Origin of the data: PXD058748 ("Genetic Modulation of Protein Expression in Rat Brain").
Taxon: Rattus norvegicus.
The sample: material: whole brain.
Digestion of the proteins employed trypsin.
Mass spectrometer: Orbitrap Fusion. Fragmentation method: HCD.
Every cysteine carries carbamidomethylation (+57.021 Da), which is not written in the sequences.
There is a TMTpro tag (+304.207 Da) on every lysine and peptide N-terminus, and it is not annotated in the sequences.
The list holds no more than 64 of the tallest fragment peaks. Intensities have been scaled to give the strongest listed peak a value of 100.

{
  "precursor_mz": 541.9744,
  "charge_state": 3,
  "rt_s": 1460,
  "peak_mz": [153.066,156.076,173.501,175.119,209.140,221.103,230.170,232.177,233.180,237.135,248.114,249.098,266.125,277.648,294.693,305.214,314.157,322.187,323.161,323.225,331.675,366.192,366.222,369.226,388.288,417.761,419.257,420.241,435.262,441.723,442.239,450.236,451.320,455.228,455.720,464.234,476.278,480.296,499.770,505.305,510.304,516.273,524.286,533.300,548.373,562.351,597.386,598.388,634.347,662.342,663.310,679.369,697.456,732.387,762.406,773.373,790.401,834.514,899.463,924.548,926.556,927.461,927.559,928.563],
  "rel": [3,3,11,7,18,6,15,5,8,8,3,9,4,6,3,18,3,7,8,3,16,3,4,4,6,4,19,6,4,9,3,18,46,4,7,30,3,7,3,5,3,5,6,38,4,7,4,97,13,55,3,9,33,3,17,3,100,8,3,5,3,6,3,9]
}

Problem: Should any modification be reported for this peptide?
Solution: Nope.

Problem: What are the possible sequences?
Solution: NNEQHVFK
P(correct): 0.99

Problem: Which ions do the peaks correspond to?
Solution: 790.401 -> b4, 598.388 -> y2, 662.342 -> b3, 451.320 -> y1, 533.300 -> b2, 697.456 -> y3, 464.234 -> b5(2+), 419.257 -> b1, 209.140 -> int. HV-28, 305.214 -> cleaved tag, 762.406 -> a4, 634.347 -> a3, 834.514 -> y4, 237.135 -> int. HV, 455.720 -> b5-17(2+), 927.461 -> b5, 516.273 -> b2-17, 505.305 -> a2, 455.228 -> b5-18(2+), 417.761 -> y4(2+), 266.125 -> int. QH, 899.463 -> a5, 773.373 -> b4-17

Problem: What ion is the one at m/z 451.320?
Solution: The peak at m/z 451.320 belongs to y1, i.e. the last residue (K), charge 1+.